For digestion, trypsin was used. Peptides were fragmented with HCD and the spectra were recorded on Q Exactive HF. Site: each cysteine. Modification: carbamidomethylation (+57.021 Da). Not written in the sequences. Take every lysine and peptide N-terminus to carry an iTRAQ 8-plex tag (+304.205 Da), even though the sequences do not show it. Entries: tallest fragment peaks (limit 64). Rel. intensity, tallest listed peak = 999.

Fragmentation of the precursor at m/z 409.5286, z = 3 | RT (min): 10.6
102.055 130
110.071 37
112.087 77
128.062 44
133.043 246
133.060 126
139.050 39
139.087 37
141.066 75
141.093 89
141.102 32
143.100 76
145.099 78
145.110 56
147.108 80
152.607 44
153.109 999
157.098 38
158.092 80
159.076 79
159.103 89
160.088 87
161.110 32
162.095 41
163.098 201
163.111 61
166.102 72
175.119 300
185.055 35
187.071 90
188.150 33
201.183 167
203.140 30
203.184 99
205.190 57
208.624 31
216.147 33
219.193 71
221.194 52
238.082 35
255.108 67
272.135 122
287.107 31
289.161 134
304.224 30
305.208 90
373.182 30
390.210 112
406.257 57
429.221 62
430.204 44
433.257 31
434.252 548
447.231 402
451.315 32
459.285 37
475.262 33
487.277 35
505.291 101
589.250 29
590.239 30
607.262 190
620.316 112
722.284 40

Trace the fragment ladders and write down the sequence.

Precursor m/z 409.5286 at 3+ works out to 1225.564 Da neutral mass.

y series, C-terminal residue first, counted from water plus a proton (19.018):
y1 175.119: +156.101 = R
y2 289.161: +114.042 = N
y3 390.210: +101.049 = T
y4 447.231: +57.021 = G
y5 607.262: +160.031 = C(+57.02)
y6 722.284: +115.022 = D
From the last y ion to the whole peptide (MH+): 504.29 = possibly A + E, after taking off the terminal +304.21 (order not shown)

Starting from a proton (1.007), the b series reads from the N-terminus:
b1 434.252: +433.245 = E with the terminal +304.21
b2 505.291: +71.039 = A
b3 620.316: +115.025 = D

Peptide match EADCGTNR; calc. mass 1225.566 Da.

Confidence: almost certain
Assignments: 102.055: imm. E | 112.087: imm. R-NH3 | 133.043: imm. C(cam) | 158.092: y1-NH3 | 175.119: y1 | 272.135: y2-NH3 | 289.161: y2 | 373.182: y3-NH3 | 390.210: y3 | 406.257: a1 | 429.221: y4-H2O | 430.204: y4-NH3 | 434.252: b1 | 447.231: y4 | 487.277: b2-H2O | 505.291: b2 | 589.250: y5-H2O | 590.239: y5-NH3 | 607.262: y5 | 620.316: b3 | 722.284: y6